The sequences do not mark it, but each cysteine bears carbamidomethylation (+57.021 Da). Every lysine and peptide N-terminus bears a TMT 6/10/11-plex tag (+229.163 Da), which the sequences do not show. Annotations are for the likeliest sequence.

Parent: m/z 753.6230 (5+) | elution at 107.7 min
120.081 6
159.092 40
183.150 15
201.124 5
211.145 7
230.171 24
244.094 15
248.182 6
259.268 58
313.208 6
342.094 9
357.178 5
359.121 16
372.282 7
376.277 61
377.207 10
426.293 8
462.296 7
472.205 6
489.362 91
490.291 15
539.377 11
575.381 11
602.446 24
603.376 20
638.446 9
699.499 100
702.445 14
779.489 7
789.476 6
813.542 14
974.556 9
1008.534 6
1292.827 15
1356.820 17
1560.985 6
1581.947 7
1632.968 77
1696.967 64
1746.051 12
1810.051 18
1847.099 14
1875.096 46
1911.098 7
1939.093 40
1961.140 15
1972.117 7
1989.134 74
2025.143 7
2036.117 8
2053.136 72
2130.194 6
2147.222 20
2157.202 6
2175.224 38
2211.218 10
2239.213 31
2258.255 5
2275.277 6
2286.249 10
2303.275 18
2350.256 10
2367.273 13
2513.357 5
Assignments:
376.277,y1
489.362,y2
602.446,y3
699.499,y4
813.542,y5
377.207,b1
490.291,b2
603.376,b3
702.445,b4
789.476,b5
974.556,b7
1356.820,b10
1581.947,b12
1696.967,b13
1810.051,b14
1939.093,b15
2053.136,b16
2239.213,b17
2367.273,b18
426.293,b2-CH4SO
539.377,b3-CH4SO
638.446,b4-CH4SO
1292.827,b10-CH4SO
1632.968,b13-CH4SO
1746.051,b14-CH4SO
1875.096,b15-CH4SO
1989.134,b16-CH4SO
2036.117,b16-NH3
2175.224,b17-CH4SO
2303.275,b18-CH4SO
2350.256,b18-NH3
462.296,a2
575.381,a3
1911.098,a15
2025.143,a16
2211.218,a17
183.150,internal-PL-CO
211.145,internal-PL
244.094,internal-QD
357.178,internal-QDI
359.121,internal-DQD
472.205,internal-DIEN
159.092,imm. W
230.171,whole tag
Top hit: M[Oxidation]IIVSGQLLRPQDIENWQIDQDLNPLLK (prob. 0.98)
Modifications: oxidation on M1
Chemical formula: C163[13C]8H281N41[15N]2O49S
Calculated mass: 3763.0748 Da
Error: +1.0 ppm
Share of listed intensity explained: 84%
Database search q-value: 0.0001
Protein's organism: Bacillus subtilis
Observed mass: 3763.079 Da
Residues the ladder does not order: G6-Q7, L8-R10, P11-Q12, I19-L23

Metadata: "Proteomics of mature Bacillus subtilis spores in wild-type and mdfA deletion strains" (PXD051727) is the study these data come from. Source organism: Bacillus subtilis PY79. Digestion protease: trypsin. Note that the instrument was Orbitrap Fusion.